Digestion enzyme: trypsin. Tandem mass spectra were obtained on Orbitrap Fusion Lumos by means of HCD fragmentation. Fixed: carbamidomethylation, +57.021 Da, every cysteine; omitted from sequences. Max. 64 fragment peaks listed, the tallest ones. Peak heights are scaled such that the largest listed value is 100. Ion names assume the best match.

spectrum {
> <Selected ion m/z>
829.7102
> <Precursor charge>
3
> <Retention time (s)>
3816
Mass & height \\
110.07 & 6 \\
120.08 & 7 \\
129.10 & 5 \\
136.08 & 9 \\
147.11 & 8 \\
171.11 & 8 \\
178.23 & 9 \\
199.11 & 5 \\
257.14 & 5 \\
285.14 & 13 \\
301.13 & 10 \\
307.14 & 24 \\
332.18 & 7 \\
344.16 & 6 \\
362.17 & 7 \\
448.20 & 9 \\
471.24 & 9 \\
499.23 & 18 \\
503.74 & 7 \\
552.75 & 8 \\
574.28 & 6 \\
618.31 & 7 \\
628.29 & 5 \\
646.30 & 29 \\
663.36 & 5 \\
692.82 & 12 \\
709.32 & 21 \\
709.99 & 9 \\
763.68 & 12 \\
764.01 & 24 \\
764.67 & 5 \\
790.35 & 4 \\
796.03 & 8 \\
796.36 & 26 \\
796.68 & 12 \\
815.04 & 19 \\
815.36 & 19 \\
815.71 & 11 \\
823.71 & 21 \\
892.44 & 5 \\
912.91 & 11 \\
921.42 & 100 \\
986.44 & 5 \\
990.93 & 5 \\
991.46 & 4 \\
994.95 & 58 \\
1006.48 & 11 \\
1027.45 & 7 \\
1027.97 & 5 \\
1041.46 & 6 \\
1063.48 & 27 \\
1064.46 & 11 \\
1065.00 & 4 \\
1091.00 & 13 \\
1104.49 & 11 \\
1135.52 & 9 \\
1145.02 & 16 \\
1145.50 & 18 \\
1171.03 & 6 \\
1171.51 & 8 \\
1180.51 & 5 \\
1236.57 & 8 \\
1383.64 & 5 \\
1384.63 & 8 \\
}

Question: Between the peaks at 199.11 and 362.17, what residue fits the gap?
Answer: The match is tyrosine (Y): gap 163.06, residue mass 163.06.

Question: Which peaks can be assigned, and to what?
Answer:
110.07  imm H
120.08  imm F
129.10  y1-H2O
136.08  imm Y
147.11  y1
171.11  a2
199.11  b2
257.14  HF-CO internal
285.14  HF internal
301.13  YH internal
307.14  y2
332.18  y5(2+)
344.16  b3-H2O
362.17  b3
448.20  YHF internal
471.24  a4
499.23  b4
503.74  y8(2+)
552.75  b9(2+)
618.31  a5
628.29  b5-H2O
646.30  b5
663.36  y5
709.32  y17(3+)
796.03  y19(3+)
823.71  precursor-H2O(3+)
892.44  y7
912.91  y15-NH3(2+)
921.42  y15(2+)
986.44  y16-NH3(2+)
990.93  b16(2+)
994.95  y16(2+)
1006.48  y8
1041.46  b17(2+)
1063.48  y17(2+)
1091.00  b18(2+)
1104.49  b9
1135.52  y9
1145.02  y18(2+)
1171.03  b19(2+)
1236.57  y10
1383.64  y11
1384.63  y11 iso1

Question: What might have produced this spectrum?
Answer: TPYHFPTMEFTENNDRTVCK
Chance of being right: 0.99